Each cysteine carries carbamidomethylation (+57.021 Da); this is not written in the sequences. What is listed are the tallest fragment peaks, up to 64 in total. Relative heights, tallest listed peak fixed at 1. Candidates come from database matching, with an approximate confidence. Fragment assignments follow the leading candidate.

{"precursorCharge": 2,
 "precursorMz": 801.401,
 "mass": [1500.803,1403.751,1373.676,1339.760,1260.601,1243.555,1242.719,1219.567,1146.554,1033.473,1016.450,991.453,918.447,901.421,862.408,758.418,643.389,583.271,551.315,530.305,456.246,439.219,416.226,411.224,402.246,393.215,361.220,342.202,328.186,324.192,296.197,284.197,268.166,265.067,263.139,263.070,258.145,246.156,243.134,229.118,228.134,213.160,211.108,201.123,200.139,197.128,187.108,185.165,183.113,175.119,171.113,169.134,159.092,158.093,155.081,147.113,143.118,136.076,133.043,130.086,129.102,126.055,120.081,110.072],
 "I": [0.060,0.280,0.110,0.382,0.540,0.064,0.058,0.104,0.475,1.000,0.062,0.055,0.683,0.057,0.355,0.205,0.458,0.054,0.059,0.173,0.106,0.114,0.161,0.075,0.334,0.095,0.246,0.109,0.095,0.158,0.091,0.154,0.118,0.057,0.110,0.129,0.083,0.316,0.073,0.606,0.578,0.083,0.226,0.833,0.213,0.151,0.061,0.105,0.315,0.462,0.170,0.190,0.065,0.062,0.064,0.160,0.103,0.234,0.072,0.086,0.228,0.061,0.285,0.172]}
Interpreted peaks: 175.119: y1 +R | 246.156: y2 +A | 402.246: y4 +GV | 530.305: y5 +Q | 643.389: y6 +L | 758.418: y7 +D | 918.447: y8 +C | 1033.473: y9 +D | 1146.554: y10 +L | 1260.601: y11 +N | 1373.676: y12 +L | 229.118: b2 +EV | 342.202: b3 +L | 456.246: b4 +N | 158.093: y1-NH3 | 901.421: y8-NH3 | 1016.450: y9-NH3 | 211.108: b2-H2O | 324.192: b3-H2O | 439.219: b4-NH3 | 551.315: b5-H2O | 201.123: a2 | 143.118: VA-CO internal | 171.113: VA internal | 185.165: VL-CO internal | 200.139: LN-CO internal | 213.160: VL internal | 228.134: LN internal | 133.043: imm. C(cam)
Proposed sequence: EVLNLDCDLQGVAR [secure, 99%]
Modifications: only the fixed ones
Chemical formula: C66H112N20O24S
Theoretical neutral mass: 1600.7879 Da
Intensity explained: 63%
Backbone bonds with an ion: 11 of 13
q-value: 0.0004
Order taken from the database: E1-V2, G11-V12

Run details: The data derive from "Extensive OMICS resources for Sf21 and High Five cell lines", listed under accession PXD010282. The study's record names Spodoptera frugiperda and Trichoplusia ni. Recorded for this sample: strain: Sf21; material: cells; extract: tryptic peptides, high pH reversed-phase prefractionated; method: MaxQuant Andromeda peak list, HCD FTMS. The protease here was trypsin. Fragment peaks have been charge-reduced to 1+ wherever their charge could be determined.